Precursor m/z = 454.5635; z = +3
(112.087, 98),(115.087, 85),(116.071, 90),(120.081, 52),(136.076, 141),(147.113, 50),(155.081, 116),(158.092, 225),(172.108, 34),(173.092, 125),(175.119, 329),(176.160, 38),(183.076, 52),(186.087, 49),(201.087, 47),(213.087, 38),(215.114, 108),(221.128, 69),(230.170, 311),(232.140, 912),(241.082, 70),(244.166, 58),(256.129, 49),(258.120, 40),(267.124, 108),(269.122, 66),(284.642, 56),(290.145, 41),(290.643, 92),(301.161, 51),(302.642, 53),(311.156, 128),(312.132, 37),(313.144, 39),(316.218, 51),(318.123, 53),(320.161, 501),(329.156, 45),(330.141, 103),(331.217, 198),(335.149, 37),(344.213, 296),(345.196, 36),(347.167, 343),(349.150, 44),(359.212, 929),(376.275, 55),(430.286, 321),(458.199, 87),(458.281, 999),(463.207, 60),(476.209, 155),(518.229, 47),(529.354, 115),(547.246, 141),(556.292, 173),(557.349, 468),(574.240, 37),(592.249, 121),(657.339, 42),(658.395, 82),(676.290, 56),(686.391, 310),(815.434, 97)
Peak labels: 112.087 Imm-R-NH3, 158.092 y1-NH3, 173.092 internal EA-CO, 175.119 y1, 183.076 internal EA-H2O, 201.087 internal EA, 215.114 y2-NH3, 230.170 cleaved tag, 232.140 y2, 329.156 y3-H2O, 330.141 y3-NH3, 331.217 a1, 347.167 y3, 359.212 b1, 430.286 a2, 458.199 y4-H2O, 458.281 b2, 476.209 y4, 529.354 a3, 547.246 y5, 557.349 b3, 658.395 a4, 676.290 y6, 686.391 b4, 815.434 b5
Assignment: [TMT6plex]-EVVEEAEN[Deamidated]GR
Probability correct: 99%
Also possible: none
Explained intensity: 68% | Backbone bonds with an ion: 9 of 9 | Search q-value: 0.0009

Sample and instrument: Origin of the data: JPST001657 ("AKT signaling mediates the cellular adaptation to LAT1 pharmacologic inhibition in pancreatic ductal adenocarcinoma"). The sample originates from Homo sapiens. Experimental condition: strain: MIA PaCa-2; material: cells. Digest: trypsin. Source instrument: Q Exactive.